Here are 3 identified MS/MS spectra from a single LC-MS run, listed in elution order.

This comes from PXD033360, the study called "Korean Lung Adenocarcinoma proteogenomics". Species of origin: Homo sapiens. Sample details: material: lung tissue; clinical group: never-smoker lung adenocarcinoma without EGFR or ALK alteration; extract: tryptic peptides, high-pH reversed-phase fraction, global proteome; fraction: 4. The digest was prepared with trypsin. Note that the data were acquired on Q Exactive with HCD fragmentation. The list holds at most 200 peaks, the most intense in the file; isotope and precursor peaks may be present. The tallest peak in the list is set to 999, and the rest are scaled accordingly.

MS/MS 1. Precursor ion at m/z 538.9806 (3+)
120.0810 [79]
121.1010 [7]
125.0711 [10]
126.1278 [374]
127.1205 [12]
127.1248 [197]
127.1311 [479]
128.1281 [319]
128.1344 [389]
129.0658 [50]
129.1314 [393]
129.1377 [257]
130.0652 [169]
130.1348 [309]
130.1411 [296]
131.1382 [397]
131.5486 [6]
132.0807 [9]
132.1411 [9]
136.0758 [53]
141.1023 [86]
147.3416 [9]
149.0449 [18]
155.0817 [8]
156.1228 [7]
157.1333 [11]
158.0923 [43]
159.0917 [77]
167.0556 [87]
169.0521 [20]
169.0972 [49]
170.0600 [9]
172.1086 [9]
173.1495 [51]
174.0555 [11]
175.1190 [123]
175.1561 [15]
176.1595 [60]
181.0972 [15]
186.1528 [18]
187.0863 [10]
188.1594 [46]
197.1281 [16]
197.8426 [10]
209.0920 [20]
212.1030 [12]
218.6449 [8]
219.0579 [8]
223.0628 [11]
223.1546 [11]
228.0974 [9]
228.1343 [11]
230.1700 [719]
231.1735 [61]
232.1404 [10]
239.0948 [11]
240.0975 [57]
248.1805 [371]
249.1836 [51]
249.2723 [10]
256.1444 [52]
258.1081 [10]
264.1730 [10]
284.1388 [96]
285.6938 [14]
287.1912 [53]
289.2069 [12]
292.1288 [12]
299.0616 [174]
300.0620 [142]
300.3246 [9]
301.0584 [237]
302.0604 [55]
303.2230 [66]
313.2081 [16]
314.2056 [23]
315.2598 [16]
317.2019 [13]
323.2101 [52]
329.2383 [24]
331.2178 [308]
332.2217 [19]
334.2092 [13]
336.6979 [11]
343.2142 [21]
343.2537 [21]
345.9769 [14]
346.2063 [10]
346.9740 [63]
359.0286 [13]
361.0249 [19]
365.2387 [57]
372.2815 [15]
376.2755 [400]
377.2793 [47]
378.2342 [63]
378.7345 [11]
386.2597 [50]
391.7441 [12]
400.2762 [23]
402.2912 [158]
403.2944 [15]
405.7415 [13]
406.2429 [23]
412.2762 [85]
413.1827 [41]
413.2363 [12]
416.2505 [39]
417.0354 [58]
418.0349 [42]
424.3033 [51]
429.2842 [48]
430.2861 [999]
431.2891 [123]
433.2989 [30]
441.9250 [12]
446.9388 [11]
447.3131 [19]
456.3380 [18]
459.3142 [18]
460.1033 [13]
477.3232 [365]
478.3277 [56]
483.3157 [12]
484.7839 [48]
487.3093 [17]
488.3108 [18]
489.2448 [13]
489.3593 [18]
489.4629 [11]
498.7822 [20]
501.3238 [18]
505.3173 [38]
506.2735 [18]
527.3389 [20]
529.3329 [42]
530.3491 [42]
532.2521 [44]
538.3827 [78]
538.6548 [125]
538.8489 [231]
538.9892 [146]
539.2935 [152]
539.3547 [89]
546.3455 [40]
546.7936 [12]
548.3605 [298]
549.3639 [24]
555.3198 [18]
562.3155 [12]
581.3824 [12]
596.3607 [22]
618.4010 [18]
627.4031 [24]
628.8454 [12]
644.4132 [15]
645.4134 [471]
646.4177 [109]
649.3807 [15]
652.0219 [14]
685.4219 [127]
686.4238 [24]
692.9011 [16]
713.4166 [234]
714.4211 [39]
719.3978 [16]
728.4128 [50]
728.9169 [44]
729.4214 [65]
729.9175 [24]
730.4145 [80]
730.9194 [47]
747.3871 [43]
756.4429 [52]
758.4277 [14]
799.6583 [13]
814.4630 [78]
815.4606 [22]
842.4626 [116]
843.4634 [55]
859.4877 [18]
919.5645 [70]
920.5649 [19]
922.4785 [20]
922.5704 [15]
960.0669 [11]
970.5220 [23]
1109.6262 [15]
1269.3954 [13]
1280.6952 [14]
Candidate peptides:
  [TMT6plex]-TVPWEQPATK[TMT6plex]	high
Molecular formula: C69[13C]8H121N15[15N]2O20
Matched peaks: [(376.2755, "y1 +K[TMT6plex]"), (477.3232, "y2 +T"), (548.3605, "y3 +A"), (645.4134, "y4 +P"), (323.2101, "y4^2"), (331.2178, "b1 +[TMT6plex]-T"), (430.2861, "b2 +V"), (527.3389, "b3 +P"), (713.4166, "b4 +W"), (842.4626, "b5 +E"), (970.5220, "b6 +Q"), (459.3142, "y2-H2O"), (530.3491, "y3-H2O"), (627.4031, "y4-H2O"), (314.2056, "y4-H2O^2"), (756.4429, "y5-NH3"), (378.2342, "y5-H2O^2"), (412.2762, "b2-H2O"), (303.2230, "a1"), (402.2912, "a2"), (685.4219, "a4"), (814.4630, "a5"), (141.1023, "PA-CO internal"), (169.0972, "PA internal"), (197.1281, "VP internal"), (240.0975, "EQ-H2O internal"), (256.1444, "PW-CO internal"), (258.1081, "EQ internal"), (284.1388, "PW internal"), (413.1827, "PWE internal"), (159.0917, "imm(W)"), (230.1700, "whole tag"), (126.1278, "reporter ion"), (127.1205, "reporter ion"), (127.1248, "reporter ion"), (127.1311, "reporter ion"), (128.1281, "reporter ion"), (128.1344, "reporter ion"), (129.1314, "reporter ion"), (129.1377, "reporter ion"), (130.1348, "reporter ion"), (130.1411, "reporter ion"), (131.1382, "reporter ion"), (132.1411, "reporter ion M+1"), (231.1735, "whole tag M+1"), (332.2217, "b1 M+1"), (377.2793, "y1 M+1"), (378.7345, "y5-H2O^2 M+1"), (403.2944, "a2 M+1"), (431.2891, "b2 M+1"), (478.3277, "y2 M+1"), (549.3639, "y3 M+1"), (646.4177, "y4 M+1"), (686.4238, "a4 M+1"), (714.4211, "b4 M+1"), (815.4606, "a5 M+1"), (843.4634, "b5 M+1")]

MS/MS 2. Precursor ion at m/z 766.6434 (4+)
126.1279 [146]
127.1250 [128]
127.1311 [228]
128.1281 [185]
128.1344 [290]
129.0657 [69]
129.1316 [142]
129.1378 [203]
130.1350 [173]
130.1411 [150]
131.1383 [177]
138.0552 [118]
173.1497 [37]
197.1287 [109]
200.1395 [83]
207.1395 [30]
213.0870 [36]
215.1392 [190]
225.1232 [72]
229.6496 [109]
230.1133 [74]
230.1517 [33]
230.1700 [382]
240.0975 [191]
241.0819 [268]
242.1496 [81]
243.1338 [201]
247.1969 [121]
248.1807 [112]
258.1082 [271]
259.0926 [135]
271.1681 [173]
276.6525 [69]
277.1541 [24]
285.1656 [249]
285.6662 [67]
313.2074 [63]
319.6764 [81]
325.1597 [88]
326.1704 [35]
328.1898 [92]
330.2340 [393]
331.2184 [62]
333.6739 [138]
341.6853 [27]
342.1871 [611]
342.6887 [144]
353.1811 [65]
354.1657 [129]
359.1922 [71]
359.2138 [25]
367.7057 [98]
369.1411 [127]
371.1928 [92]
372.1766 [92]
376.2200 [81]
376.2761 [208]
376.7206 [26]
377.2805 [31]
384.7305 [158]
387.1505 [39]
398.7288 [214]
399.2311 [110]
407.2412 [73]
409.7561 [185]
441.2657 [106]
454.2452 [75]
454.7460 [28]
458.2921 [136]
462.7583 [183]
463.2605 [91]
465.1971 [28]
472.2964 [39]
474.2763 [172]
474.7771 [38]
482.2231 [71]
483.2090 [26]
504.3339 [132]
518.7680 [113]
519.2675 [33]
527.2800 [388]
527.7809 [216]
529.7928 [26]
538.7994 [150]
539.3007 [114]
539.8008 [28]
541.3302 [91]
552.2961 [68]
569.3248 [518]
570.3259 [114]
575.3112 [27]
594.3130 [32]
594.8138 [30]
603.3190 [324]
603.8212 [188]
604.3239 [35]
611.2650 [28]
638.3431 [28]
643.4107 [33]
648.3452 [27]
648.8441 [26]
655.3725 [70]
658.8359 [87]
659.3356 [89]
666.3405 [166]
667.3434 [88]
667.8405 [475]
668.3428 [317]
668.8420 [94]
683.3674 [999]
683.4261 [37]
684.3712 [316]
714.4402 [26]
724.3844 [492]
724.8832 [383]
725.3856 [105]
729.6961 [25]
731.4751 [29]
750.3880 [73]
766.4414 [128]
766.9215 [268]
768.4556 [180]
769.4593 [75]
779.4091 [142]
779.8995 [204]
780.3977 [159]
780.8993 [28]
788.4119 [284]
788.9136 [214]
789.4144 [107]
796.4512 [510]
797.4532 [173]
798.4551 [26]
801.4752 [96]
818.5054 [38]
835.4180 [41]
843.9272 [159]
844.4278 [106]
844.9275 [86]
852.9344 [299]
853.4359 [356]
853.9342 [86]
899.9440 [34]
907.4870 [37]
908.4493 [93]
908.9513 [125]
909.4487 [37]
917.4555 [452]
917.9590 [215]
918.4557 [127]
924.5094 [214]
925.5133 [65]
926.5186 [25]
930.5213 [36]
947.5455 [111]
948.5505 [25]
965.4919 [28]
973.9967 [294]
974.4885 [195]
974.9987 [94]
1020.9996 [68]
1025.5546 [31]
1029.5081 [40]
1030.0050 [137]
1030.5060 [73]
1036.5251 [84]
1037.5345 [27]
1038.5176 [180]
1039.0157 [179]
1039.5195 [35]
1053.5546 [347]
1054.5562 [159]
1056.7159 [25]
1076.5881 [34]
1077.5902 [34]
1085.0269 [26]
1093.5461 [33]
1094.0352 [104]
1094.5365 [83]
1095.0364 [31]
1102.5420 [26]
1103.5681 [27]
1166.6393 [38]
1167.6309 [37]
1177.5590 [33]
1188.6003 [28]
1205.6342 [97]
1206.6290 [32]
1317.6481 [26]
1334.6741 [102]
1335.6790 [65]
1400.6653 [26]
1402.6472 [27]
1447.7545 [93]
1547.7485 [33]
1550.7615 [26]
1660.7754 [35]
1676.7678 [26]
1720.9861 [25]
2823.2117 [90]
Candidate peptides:
  [TMT6plex]-M[Oxidation]QQNIQELEEQLEEEESARQK[TMT6plex]	fairly high
Molecular formula: C121[13C]8H213N33[15N]2O48S
Matched peaks: [(376.2761, "y1 +K[TMT6plex]"), (504.3339, "y2 +Q"), (731.4751, "y4 +AR"), (818.5054, "y5 +S"), (409.7561, "y5^2"), (947.5455, "y6 +E"), (474.2763, "y6^2"), (1076.5881, "y7 +E"), (538.7994, "y7^2"), (1205.6342, "y8 +E"), (603.3190, "y8^2"), (1334.6741, "y9 +E"), (667.8405, "y9^2"), (1447.7545, "y10 +L"), (724.3844, "y10^2"), (788.4119, "y11^2 +Q"), (852.9344, "y12^2 +E"), (917.4555, "y13^2 +E"), (973.9967, "y14^2 +L"), (1038.5176, "y15^2 +E"), (1102.5420, "y16^2 +Q"), (643.4107, "y3-NH3"), (714.4402, "y4-NH3"), (801.4752, "y5-NH3"), (930.5213, "y6-NH3"), (529.7928, "y7-H2O^2"), (1188.6003, "y8-NH3"), (594.3130, "y8-H2O^2"), (1317.6481, "y9-NH3"), (658.8359, "y9-H2O^2"), (779.4091, "y11-H2O^2"), (779.8995, "y11-NH3^2"), (843.9272, "y12-H2O^2"), (908.4493, "y13-H2O^2"), (965.4919, "y14-NH3^2"), (1029.5081, "y15-H2O^2"), (1030.0050, "y15-NH3^2"), (1093.5461, "y16-H2O^2"), (1094.0352, "y16-NH3^2"), (441.2657, "b2-CH4SO"), (569.3248, "b3-CH4SO"), (683.3674, "b4-CH4SO"), (796.4512, "b5-CH4SO"), (924.5094, "b6-CH4SO"), (1053.5546, "b7-CH4SO"), (1166.6393, "b8-CH4SO"), (353.1811, "IQE-H2O internal"), (354.1657, "ELE-H2O internal"), (369.1411, "EEQ-H2O internal"), (371.1928, "IQE internal"), (372.1766, "ELE internal"), (387.1505, "EEQ internal"), (230.1700, "whole tag"), (126.1279, "reporter ion"), (127.1250, "reporter ion"), (127.1311, "reporter ion"), (128.1281, "reporter ion"), (128.1344, "reporter ion"), (129.1316, "reporter ion"), (129.1378, "reporter ion"), (130.1350, "reporter ion"), (130.1411, "reporter ion"), (131.1383, "reporter ion"), (377.2805, "y1 M+1"), (474.7771, "y6^2 M+1"), (539.3007, "y7^2 M+1"), (539.8008, "y7^2 M+2"), (570.3259, "b3-CH4SO M+1"), (594.8138, "y8-H2O^2 M+1"), (603.8212, "y8^2 M+1"), (604.3239, "y8^2 M+2"), (659.3356, "y9-H2O^2 M+1"), (668.3428, "y9^2 M+1"), (668.8420, "y9^2 M+2"), (684.3712, "b4-CH4SO M+1"), (724.8832, "y10^2 M+1"), (725.3856, "y10^2 M+2"), (780.3977, "y11-NH3^2 M+1"), (780.8993, "y11-NH3^2 M+2"), (788.9136, "y11^2 M+1"), (789.4144, "y11^2 M+2"), (797.4532, "b5-CH4SO M+1"), (798.4551, "b5-CH4SO M+2"), (844.4278, "y12-H2O^2 M+1"), (844.9275, "y12-H2O^2 M+2"), (853.4359, "y12^2 M+1"), (853.9342, "y12^2 M+2"), (908.9513, "y13-H2O^2 M+1"), (909.4487, "y13-H2O^2 M+2"), (917.9590, "y13^2 M+1"), (918.4557, "y13^2 M+2"), (925.5133, "b6-CH4SO M+1"), (926.5186, "b6-CH4SO M+2"), (948.5505, "y6 M+1"), (1030.5060, "y15-NH3^2 M+1"), (1039.0157, "y15^2 M+1"), (1039.5195, "y15^2 M+2"), (1054.5562, "b7-CH4SO M+1"), (1077.5902, "y7 M+1"), (1094.5365, "y16-NH3^2 M+1"), (1095.0364, "y16-NH3^2 M+2"), (1206.6290, "y8 M+1"), (1335.6790, "y9 M+1")]

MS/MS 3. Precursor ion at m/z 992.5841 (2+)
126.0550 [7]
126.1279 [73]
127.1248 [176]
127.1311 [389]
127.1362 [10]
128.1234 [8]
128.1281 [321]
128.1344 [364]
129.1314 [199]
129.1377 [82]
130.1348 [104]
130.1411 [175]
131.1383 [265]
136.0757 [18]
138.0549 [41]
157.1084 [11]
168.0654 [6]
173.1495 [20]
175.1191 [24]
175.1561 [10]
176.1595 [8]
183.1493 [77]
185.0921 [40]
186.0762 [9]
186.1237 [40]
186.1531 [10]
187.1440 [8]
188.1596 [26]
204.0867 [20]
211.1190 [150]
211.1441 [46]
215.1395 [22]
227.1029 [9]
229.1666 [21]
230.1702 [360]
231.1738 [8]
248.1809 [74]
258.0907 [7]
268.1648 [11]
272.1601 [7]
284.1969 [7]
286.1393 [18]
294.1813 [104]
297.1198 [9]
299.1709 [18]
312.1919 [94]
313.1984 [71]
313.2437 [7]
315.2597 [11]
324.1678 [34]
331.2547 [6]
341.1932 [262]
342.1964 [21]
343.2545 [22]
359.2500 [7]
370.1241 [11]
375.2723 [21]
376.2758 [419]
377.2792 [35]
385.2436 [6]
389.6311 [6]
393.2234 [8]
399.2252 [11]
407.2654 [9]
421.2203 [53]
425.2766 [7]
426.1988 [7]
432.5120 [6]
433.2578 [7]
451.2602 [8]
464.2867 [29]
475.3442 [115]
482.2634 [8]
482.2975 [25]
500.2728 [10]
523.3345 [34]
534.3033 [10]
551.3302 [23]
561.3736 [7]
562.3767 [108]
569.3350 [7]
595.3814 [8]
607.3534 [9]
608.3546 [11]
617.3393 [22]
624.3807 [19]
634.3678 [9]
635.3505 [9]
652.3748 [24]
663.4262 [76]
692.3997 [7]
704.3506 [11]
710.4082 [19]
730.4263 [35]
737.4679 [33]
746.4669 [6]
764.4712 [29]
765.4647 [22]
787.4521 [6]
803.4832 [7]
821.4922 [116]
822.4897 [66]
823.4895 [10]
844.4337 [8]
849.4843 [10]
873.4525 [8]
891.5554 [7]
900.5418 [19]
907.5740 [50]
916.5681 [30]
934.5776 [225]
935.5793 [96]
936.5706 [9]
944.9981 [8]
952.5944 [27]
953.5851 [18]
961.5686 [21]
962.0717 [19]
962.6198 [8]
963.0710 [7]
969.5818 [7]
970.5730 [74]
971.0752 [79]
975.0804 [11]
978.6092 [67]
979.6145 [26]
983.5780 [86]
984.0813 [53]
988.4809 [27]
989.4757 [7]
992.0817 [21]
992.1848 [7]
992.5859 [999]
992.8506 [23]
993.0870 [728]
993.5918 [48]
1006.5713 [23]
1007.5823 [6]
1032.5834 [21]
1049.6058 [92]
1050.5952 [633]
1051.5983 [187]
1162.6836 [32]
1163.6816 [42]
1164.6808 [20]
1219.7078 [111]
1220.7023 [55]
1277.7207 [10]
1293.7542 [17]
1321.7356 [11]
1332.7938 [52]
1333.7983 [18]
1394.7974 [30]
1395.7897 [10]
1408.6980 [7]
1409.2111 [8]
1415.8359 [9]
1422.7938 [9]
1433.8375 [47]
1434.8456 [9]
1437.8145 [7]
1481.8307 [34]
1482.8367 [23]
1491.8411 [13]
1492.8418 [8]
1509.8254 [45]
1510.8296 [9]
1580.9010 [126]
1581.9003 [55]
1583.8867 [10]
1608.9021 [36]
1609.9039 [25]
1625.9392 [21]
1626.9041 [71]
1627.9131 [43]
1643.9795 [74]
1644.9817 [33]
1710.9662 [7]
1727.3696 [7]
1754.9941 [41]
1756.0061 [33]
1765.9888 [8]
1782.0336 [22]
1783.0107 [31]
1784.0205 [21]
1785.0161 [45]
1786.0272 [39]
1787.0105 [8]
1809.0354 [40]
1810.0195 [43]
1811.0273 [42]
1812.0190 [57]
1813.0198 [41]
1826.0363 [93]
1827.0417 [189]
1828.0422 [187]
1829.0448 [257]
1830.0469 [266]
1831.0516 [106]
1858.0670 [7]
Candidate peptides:
  [Acetyl]-AARPITLGIDLGTTSVK[TMT6plex]	high
Molecular formula: C85[13C]4H155N22[15N]O27
Matched peaks: [(376.2758, "y1 +K[TMT6plex]"), (475.3442, "y2 +V"), (562.3767, "y3 +S"), (663.4262, "y4 +T"), (764.4712, "y5 +T"), (821.4922, "y6 +G"), (934.5776, "y7 +L"), (1049.6058, "y8 +D"), (1162.6836, "y9 +I"), (1219.7078, "y10 +G"), (1332.7938, "y11 +L"), (1433.8375, "y12 +T"), (1643.9795, "y14 +PI"), (900.5418, "y15^2 +R"), (185.0921, "b2 +[Acetyl]-AA"), (341.1932, "b3 +R"), (551.3302, "b5 +PI"), (652.3748, "b6 +T"), (765.4647, "b7 +L"), (1050.5952, "b10 +GID"), (1163.6816, "b11 +L"), (1321.7356, "b13 +GT"), (1422.7938, "b14 +T"), (1509.8254, "b15 +S"), (1608.9021, "b16 +V"), (359.2500, "y1-NH3"), (746.4669, "y5-H2O"), (803.4832, "y6-H2O"), (916.5681, "y7-H2O"), (1415.8359, "y12-H2O"), (324.1678, "b3-NH3"), (421.2203, "b4-NH3"), (534.3033, "b5-NH3"), (634.3678, "b6-H2O"), (635.3505, "b6-NH3"), (1032.5834, "b10-H2O"), (523.3345, "a5"), (624.3807, "a6"), (737.4679, "a7"), (1293.7542, "a13"), (1394.7974, "a14"), (1481.8307, "a15"), (1580.9010, "a16"), (983.5780, "precursor-H2O^2"), (992.5859, "precursor^2"), (183.1493, "PI-CO internal"), (187.1440, "IT-CO internal"), (211.1441, "PI internal"), (215.1395, "IT internal"), (272.1601, "TLG internal"), (284.1969, "LGI internal"), (286.1393, "GID internal"), (294.1813, "PIT-H2O internal"), (312.1919, "PIT internal"), (385.2436, "ITLG internal"), (399.2252, "LGID internal"), (425.2766, "PITL internal"), (482.2975, "PITLG internal"), (595.3814, "PITLGI internal"), (230.1702, "whole tag"), (126.1279, "reporter ion"), (127.1248, "reporter ion"), (127.1311, "reporter ion"), (127.1362, "reporter ion"), (128.1234, "reporter ion"), (128.1281, "reporter ion"), (128.1344, "reporter ion"), (129.1314, "reporter ion"), (129.1377, "reporter ion"), (130.1348, "reporter ion"), (130.1411, "reporter ion"), (131.1383, "reporter ion"), (231.1738, "whole tag M+1"), (342.1964, "b3 M+1"), (377.2792, "y1 M+1"), (822.4897, "y6 M+1"), (823.4895, "y6 M+2"), (935.5793, "y7 M+1"), (984.0813, "precursor-H2O^2 M+1"), (993.0870, "precursor^2 M+1"), (993.5918, "precursor^2 M+2"), (1051.5983, "b10 M+1"), (1164.6808, "b11 M+1"), (1220.7023, "y10 M+1"), (1333.7983, "y11 M+1"), (1395.7897, "a14 M+1"), (1434.8456, "y12 M+1"), (1482.8367, "a15 M+1"), (1510.8296, "b15 M+1"), (1581.9003, "a16 M+1"), (1609.9039, "b16 M+1"), (1644.9817, "y14 M+1")]